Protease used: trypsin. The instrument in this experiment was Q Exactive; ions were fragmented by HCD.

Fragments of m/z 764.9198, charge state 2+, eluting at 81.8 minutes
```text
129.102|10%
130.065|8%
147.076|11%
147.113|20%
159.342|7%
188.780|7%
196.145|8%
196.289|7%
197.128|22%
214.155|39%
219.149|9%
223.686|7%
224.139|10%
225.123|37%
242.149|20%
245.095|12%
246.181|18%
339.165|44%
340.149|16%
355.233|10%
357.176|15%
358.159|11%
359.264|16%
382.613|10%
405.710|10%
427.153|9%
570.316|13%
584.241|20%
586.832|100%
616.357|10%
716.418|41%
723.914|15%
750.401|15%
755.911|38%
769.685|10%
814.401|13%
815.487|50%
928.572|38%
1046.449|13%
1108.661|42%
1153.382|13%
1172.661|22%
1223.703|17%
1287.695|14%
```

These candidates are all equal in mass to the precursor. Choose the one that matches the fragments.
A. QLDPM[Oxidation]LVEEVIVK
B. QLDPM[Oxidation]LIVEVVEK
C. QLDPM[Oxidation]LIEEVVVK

(A)
Ion matches (b and y): 11 for A, 8 for B and 9 for C.

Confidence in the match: confident, 99%
Fragment annotation: 129.102 [y1-H2O] | 147.113 [y1] | 214.155 [a2] | 224.139 [b2-H2O] | 225.123 [b2-NH3] | 242.149 [b2] | 245.095 [internal PM[Oxidation]] | 246.181 [y2] | 339.165 [b3-H2O] | 340.149 [b3-NH3] | 357.176 [b3] | 358.159 [internal VEE] | 359.264 [y3] | 584.241 [b5-NH3] | 586.832 [y10 2+] | 716.418 [y6] | 755.911 [parent-H2O 2+] | 815.487 [y7] | 928.572 [y8] | 1108.661 [y10-CH4SO] | 1172.661 [y10] | 1287.695 [y11]